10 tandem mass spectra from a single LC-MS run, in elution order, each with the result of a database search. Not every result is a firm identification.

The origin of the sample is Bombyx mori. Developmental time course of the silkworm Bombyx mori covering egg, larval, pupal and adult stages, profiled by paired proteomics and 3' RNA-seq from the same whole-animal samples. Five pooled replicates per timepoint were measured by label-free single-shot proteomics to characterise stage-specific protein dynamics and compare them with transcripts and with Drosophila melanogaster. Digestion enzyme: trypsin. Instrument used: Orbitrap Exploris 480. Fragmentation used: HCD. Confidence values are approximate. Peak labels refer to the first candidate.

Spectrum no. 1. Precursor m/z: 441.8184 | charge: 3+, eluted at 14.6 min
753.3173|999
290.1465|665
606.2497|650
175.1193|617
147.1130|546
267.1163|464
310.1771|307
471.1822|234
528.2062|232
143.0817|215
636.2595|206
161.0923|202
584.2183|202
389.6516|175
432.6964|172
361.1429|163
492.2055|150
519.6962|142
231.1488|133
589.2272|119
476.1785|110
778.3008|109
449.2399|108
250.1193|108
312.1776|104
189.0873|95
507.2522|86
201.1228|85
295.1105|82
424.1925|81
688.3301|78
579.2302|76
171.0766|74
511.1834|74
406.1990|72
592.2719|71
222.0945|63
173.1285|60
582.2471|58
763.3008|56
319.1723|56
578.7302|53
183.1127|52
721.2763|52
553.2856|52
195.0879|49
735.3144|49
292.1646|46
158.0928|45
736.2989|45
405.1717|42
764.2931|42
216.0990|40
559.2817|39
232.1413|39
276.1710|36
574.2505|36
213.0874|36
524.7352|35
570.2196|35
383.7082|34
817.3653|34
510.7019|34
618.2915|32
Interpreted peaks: no ion series assigned
Ranking: not identified

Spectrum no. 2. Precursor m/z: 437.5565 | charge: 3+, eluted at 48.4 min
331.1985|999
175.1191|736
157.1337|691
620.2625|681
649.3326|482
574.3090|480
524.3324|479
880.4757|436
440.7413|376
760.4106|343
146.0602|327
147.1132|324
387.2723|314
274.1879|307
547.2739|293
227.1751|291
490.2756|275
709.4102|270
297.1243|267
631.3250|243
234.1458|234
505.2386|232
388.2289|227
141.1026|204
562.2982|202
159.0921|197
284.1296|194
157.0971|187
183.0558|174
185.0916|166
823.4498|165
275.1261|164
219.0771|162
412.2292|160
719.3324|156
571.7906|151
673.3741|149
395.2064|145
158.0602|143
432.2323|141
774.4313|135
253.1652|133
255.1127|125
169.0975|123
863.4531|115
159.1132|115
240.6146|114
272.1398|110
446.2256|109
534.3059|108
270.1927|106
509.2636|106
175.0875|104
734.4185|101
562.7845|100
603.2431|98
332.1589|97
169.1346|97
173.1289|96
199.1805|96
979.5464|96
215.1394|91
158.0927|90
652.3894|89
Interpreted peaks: {"175.12": "y1+", "388.23": "y4+", "574.31": "y5+", "673.37": "y6+", "760.41": "y7+", "571.79": "y11++", "169.10": "b2+", "158.09": "y1-NH3+", "562.78": "y11-H2O++", "141.10": "a2+", "159.09": "immonium W"}
Ranking:
1) APSGTHSVWGVGR (85%)
PTMs: none

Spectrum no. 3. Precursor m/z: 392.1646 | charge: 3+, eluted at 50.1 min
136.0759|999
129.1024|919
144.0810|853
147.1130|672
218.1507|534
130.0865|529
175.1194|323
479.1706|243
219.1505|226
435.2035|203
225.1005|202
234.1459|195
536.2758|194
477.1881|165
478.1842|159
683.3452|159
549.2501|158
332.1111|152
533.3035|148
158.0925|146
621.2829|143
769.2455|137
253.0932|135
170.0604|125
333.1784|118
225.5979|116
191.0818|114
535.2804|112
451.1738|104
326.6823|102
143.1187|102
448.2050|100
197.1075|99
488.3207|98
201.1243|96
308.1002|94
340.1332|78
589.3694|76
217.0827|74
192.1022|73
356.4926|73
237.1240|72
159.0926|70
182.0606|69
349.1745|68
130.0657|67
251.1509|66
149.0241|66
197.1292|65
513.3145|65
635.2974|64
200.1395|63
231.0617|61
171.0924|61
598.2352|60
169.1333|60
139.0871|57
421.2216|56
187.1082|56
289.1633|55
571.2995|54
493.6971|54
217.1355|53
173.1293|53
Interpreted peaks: no ion series assigned
Ranking: unassigned

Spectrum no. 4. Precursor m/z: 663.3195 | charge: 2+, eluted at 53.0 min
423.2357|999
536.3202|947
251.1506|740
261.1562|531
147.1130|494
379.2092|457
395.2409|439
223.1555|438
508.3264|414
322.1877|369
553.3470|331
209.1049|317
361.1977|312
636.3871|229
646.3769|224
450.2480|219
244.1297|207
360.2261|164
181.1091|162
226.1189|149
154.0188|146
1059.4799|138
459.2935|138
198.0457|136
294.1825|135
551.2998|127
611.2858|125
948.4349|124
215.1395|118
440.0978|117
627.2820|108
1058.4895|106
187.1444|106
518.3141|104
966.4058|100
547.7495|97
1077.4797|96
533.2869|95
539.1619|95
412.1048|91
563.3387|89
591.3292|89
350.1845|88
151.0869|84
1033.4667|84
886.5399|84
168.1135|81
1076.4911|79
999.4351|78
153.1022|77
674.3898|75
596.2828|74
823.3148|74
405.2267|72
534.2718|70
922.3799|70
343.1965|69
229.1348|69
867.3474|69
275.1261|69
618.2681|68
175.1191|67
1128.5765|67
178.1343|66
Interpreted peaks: no ion series assigned
Ranking: no confident match

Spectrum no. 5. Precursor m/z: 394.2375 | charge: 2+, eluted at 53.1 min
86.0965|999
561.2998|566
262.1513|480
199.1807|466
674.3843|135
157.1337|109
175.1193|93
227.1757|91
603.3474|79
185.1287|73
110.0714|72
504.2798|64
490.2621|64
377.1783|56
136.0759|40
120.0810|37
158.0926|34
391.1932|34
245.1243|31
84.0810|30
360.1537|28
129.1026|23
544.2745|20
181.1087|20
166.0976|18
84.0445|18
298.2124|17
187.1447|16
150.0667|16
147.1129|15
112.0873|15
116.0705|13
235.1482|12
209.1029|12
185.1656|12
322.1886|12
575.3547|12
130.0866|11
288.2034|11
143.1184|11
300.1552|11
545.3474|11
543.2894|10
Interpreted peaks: {"175.12": "y1+", "262.15": "y2+", "377.18": "y3+", "490.26": "y4+", "561.30": "y5+", "674.38": "y6+", "227.18": "b2+", "298.21": "b3+", "158.09": "y1-NH3+", "245.12": "y2-NH3+", "360.15": "y3-NH3+", "543.29": "y5-H2O+", "544.27": "y5-NH3+", "199.18": "a2+", "157.13": "int. IA-CO", "185.13": "int. IA", "300.16": "int. AID", "86.10": "immonium L/I", "112.09": "immonium R-NH3"}
Ranking:
1) LIAIDSR (98%)
PTMs: none

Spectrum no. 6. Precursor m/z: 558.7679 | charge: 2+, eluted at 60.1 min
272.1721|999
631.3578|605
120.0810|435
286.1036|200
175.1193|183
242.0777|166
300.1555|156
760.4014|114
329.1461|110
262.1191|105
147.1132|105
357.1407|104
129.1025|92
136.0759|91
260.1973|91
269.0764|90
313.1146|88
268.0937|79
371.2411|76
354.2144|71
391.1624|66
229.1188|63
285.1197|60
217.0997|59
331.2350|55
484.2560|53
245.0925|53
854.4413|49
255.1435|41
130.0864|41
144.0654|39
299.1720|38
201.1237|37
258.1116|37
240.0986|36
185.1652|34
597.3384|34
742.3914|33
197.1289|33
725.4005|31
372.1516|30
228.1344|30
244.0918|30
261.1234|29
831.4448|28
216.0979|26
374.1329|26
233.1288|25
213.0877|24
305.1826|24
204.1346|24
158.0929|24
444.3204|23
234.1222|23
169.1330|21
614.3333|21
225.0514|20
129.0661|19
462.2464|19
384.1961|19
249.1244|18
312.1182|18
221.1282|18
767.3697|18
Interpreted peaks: no ion series assigned
Ranking: not identified

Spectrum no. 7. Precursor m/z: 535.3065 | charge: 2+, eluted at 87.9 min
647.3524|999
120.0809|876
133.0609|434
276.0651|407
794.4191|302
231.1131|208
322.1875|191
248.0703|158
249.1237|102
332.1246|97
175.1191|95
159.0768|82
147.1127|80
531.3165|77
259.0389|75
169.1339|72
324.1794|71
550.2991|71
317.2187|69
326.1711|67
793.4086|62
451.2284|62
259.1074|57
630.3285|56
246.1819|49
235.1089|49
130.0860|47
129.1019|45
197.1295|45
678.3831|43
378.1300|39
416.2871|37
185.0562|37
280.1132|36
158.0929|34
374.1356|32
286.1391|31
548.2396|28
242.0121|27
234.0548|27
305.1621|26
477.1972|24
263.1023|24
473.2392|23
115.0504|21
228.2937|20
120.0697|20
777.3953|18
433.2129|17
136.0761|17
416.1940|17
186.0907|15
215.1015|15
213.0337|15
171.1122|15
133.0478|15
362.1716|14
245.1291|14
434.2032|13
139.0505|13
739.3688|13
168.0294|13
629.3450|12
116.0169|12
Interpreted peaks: no ion series assigned
Ranking: none found
Part of the spectrum fits: EFDFDVAVK [z=2] - y1+ 147.11, y2+ 246.18, y3+ 317.22, y4+ 416.29, y5+ 531.32, y6+ 678.38, y7+ 793.41

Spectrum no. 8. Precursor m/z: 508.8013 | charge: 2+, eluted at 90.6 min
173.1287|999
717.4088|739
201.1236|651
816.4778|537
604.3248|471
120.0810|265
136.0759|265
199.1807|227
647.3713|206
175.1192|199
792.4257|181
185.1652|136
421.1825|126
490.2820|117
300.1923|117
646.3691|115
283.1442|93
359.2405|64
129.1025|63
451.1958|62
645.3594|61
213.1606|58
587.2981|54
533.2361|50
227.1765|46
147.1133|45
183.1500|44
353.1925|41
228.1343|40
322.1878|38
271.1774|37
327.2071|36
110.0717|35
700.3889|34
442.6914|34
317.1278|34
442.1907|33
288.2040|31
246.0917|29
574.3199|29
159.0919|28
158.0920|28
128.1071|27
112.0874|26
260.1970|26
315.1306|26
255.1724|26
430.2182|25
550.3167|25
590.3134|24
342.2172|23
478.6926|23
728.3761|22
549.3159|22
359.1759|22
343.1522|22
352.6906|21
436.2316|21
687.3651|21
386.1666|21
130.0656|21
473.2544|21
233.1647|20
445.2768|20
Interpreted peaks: {"175.12": "y1+", "288.20": "y2+", "359.24": "y3+", "490.28": "y4+", "604.32": "y5+", "717.41": "y6+", "816.48": "y7+", "201.12": "b2+", "300.19": "b3+", "158.09": "y1-NH3+", "271.18": "y2-NH3+", "342.22": "y3-NH3+", "473.25": "y4-NH3+", "587.30": "y5-NH3+", "700.39": "y6-NH3+", "173.13": "a2+", "185.17": "int. LV-CO", "213.16": "int. LV", "228.13": "int. LN", "246.09": "int. NM", "317.13": "int. NMA", "359.18": "int. LNM", "112.09": "immonium R-NH3"}
Ranking:
1) SLVLNMALR (99%)
PTMs: none
Probable second peptide in the scan: LIFAENAIK [z=2] - y1+ 147.11, b2+ 227.18, y2+ 260.20, y4+ 445.28, y5+ 574.32, y6+ 645.36, y7+ 792.43

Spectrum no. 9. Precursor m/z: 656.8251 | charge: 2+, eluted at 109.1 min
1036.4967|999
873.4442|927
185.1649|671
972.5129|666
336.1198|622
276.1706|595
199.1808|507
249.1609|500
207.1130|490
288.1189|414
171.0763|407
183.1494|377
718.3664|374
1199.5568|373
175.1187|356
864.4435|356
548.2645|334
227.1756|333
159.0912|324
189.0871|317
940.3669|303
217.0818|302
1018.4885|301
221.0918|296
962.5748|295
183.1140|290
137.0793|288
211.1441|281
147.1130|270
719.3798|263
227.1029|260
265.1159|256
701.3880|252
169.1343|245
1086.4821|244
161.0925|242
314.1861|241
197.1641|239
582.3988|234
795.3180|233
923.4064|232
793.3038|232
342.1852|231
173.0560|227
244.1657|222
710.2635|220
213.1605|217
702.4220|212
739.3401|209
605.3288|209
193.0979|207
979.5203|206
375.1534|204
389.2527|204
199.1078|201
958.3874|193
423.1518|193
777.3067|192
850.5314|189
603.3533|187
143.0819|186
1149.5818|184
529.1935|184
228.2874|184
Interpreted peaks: no ion series assigned
Ranking: no peptide assigned

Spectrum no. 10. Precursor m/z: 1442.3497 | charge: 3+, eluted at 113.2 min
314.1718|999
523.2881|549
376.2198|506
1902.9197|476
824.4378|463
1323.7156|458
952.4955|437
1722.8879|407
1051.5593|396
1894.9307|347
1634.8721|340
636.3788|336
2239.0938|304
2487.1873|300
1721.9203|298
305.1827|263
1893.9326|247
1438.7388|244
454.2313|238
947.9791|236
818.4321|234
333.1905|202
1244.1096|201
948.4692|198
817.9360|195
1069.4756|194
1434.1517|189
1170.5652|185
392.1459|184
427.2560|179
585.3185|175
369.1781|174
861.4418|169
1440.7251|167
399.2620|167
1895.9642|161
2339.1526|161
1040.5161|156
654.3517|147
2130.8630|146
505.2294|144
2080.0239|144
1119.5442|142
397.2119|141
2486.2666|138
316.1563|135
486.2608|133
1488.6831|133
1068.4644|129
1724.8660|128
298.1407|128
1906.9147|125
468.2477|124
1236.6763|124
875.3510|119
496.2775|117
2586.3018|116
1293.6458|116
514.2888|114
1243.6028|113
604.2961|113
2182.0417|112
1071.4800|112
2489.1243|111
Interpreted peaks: no ion series assigned
Ranking: no reliable match